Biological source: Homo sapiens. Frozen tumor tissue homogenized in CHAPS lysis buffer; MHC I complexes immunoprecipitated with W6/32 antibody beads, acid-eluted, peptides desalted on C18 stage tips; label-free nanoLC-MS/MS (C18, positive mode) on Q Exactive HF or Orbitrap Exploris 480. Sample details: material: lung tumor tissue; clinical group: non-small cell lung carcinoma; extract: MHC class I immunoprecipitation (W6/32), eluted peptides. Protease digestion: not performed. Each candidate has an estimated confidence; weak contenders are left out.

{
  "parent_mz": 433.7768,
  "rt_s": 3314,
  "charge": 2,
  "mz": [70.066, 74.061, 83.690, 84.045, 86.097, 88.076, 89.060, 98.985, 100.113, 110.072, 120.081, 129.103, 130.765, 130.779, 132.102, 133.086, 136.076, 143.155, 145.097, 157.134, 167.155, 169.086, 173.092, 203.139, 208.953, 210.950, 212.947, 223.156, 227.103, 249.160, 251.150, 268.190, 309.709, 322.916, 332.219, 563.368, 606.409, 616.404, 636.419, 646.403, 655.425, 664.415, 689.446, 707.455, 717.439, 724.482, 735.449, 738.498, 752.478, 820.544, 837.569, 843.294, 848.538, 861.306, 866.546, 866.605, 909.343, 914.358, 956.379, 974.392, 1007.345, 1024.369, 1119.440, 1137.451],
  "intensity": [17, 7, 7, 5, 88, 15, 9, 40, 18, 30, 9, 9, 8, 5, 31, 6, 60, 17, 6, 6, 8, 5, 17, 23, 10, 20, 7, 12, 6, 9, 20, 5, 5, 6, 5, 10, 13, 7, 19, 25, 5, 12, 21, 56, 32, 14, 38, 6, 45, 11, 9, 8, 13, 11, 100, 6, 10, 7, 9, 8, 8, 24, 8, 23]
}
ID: HLKALTAL 0.95
Calculated monoisotopic mass: 865.5385 Da
Mass error: +0.6 ppm
Cleavages seen: 4 of 7
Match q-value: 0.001
Protein match: Class E basic helix-loop-helix protein 41 (BHLHE41, Q9C0J9)
Position in protein: 95-102
Observed mass: 865.539 Da
Labelled peaks: 132.102 y_1; 203.139 y_2; 616.404 y_6; 251.150 b_2; 563.368 b_5; 664.415 b_6; 735.449 b_7; 646.403 b_6-H2O; 717.439 b_7-H2O; 223.156 a_2; 636.419 a_6; 707.455 a_7; 866.546 p; 74.061 imm. T; 86.097 imm. L/I; 110.072 imm. H